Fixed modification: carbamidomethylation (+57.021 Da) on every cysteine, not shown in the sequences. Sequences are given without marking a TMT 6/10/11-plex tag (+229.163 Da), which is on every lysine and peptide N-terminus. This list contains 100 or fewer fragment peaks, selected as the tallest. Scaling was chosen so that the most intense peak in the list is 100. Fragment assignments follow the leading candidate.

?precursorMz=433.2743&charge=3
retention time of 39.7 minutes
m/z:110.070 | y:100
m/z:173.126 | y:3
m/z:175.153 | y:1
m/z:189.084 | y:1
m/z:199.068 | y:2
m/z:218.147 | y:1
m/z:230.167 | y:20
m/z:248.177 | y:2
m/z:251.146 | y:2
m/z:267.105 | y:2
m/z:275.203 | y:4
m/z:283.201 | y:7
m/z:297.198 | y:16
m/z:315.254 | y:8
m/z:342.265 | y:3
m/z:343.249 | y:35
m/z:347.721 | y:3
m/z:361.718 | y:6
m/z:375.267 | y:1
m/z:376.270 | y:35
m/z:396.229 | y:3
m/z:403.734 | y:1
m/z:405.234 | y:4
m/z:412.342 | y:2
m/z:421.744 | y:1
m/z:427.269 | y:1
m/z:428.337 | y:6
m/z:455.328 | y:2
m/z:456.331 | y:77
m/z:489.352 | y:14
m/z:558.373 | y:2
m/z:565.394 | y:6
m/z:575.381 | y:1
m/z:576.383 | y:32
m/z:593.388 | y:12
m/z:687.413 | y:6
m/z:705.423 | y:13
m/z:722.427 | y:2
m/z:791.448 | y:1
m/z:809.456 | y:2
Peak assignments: immonium H at 110.070, whole tag at 230.167, internal LH at 251.146, internal HE at 267.105, b3++ at 297.198, a1 at 315.254, b1 at 343.249, b4++ at 361.718, y1 at 376.270, b5-H2O++ at 396.229, b5++ at 405.234, y5++ at 421.744, precursor-H2O+++ at 427.269, a2 at 428.337, b2 at 456.331, y2 at 489.352, y3-H2O at 558.373, a3 at 565.394, b3-H2O at 575.381, y3 at 576.383, b3 at 593.388, y4-H2O at 687.413, y4 at 705.423, b4 at 722.427, b5-H2O at 791.448, b5 at 809.456
Possible peptides:
1. ILHESIK (99%)
Error: -12.3 ppm | Explained intensity: 93% | From protein: Girdin (Ccdc88a, Q5SNZ0) | Neutral mass: 1296.801 Da

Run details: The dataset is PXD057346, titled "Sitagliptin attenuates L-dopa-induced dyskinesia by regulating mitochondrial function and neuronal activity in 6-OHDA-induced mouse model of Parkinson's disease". Origin (species): Mus musculus. Striatal proteins digested on S-Trap with trypsin/LysC, TMT 11-plex labelled, pooled, high-pH reversed-phase fractionated into 24 fractions; nanoLC on C18 with Orbitrap Exploris 240 plus FAIMS Pro (CV -45/-60), HCD MS/MS. The sample: run type: fraction series; material: striatum; mixed conditions: vehicle + L-dopa and sitagliptin + L-dopa; fraction: fraction 01. Enzyme used for proteolysis: trypsin. Run on Orbitrap Exploris 240, fragmented with HCD.